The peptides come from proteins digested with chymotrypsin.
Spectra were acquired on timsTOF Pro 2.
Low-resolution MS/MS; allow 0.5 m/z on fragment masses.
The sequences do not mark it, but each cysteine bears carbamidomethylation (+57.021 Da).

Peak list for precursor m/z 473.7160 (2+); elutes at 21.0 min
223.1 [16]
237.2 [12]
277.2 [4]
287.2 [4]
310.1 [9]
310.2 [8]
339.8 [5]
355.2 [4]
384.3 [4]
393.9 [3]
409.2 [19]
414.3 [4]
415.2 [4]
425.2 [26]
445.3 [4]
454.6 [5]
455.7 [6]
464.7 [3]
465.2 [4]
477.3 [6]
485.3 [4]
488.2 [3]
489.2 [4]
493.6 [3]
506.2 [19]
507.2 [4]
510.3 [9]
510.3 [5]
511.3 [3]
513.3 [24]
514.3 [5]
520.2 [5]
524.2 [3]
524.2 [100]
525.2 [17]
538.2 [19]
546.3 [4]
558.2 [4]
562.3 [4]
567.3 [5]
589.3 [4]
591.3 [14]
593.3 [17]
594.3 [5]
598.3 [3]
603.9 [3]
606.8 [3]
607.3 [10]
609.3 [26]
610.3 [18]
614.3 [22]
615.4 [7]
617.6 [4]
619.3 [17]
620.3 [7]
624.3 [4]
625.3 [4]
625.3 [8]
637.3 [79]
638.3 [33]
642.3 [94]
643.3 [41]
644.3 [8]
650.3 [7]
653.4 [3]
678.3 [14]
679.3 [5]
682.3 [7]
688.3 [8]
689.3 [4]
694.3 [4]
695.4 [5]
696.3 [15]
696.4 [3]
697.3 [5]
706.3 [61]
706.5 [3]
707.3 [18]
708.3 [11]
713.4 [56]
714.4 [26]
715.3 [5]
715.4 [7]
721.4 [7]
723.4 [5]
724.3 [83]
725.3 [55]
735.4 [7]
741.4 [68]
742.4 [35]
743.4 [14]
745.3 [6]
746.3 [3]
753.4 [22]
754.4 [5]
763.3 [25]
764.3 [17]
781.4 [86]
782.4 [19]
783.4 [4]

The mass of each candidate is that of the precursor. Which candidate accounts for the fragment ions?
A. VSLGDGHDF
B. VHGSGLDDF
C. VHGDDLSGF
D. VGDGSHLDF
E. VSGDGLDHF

(C)
The matched b and y ions number 1 for A, 3 for B, 10 for C, 4 for D and 2 for E.

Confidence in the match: 99%
Marked peaks:
223.1  y2+
237.2  b2+
310.1  y3+
409.2  b4+
506.2  b5-H2O+
507.2  b5-H2O+ isotope
520.2  y5-H2O+
524.2  b5+
525.2  b5+ isotope
538.2  y5+
609.3  a6+
619.3  b6-H2O+
620.3  b6-H2O+ isotope
637.3  b6+
638.3  b6+ isotope
653.4  y6+
696.3  a7+
706.3  b7-H2O+
724.3  b7+
753.4  a8+
763.3  b8-H2O+
781.4  b8+
782.4  b8+ isotope